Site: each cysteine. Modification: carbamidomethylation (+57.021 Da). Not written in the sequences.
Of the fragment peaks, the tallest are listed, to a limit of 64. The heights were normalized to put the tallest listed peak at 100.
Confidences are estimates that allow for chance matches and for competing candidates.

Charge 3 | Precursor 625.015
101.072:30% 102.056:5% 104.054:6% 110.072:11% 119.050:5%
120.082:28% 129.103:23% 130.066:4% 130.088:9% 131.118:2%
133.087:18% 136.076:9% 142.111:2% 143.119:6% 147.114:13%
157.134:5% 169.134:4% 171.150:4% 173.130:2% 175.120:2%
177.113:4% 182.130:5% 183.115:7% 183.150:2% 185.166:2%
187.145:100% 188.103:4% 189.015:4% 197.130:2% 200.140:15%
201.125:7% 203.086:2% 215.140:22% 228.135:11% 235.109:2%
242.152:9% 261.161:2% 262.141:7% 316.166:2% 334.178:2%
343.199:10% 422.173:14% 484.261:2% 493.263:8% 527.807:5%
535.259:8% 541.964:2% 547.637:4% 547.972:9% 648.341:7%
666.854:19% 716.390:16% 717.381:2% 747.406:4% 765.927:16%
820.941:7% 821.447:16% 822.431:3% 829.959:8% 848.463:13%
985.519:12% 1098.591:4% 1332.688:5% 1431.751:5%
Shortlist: {"TLQVVSFLHTVLLCDK": "99%"}
PTMs: only the fixed ones | Bond coverage: 13 of 15 | Protein's organism: Homo sapiens
Explained peaks: 187.145 a(2) | 101.072 immonium Q | 120.082 immonium F | 129.103 y(1)-H2O | 215.140 b(2) | 666.854 y(11)++ | 716.390 y(12)++ | 821.447 y(14)-NH3++ | 765.927 y(13)++ | 200.140 internal QV-CO | 422.173 y(3) | 147.114 y(1) | 848.463 y(7) | 985.519 y(8) | 110.072 immonium H | 228.135 internal QV | 343.199 b(3) | 242.152 internal LQ | 130.088 y(1)-NH3 | 829.959 y(14)++ | 535.259 y(4) | 493.263 y(8)++ | 648.341 y(5) | 183.115 internal TV-H2O | 262.141 y(2) | 201.125 internal TV | 820.941 y(14)-H2O++ | 1332.688 y(11) | 1098.591 y(9) | 747.406 y(6) | 261.161 internal FL | 235.109 internal SF | 316.166 internal VSF-H2O | 173.130 internal TV-CO | 484.261 y(8)-H2O++ | 197.130 b(2)-H2O | 334.178 internal VSF

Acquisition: Source species: Homo sapiens. Sample details: material: cell line; clinical group: cervical cancer; strain: ME180. enzyme=trypsin. The data were collected using HCD fragmentation.